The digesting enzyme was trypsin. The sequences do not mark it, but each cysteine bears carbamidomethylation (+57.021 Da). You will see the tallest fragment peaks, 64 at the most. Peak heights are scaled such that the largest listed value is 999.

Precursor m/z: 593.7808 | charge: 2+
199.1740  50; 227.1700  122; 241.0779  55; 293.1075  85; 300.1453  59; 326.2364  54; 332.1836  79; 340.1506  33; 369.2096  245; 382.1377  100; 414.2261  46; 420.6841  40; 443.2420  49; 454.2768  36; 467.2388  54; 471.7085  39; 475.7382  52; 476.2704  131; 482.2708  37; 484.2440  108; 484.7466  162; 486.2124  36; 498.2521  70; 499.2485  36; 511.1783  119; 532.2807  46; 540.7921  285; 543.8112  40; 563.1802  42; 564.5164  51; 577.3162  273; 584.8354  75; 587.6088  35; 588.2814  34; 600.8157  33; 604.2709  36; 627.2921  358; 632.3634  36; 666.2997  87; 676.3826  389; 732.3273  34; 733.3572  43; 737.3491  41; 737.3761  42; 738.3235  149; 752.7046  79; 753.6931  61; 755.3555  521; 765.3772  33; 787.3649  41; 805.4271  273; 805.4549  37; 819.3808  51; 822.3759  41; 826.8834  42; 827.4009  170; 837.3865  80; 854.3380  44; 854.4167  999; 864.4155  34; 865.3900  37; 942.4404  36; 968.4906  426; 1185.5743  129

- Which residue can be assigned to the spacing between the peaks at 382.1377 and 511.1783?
  The spacing of 129.0406 matches glutamate (E), whose residue mass is 129.0426.

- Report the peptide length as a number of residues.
  It contains 10 residues.

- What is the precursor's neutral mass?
  M = (m/z − 1.00728) × 2 = 1185.547 Da.

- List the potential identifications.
  1. SMYEVTTLDK, very strong, 99%

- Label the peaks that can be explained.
  382.1377: b3, 475.7382: y8-H2O^2+, 476.2704: y4, 484.7466: y8^2+, 511.1783: b4, 577.3162: y5, 676.3826: y6, 805.4271: y7, 968.4906: y8

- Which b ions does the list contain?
  b3 and b4.

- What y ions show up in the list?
  y4, y5, y6, y7 and y8.

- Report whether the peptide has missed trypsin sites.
  It has none.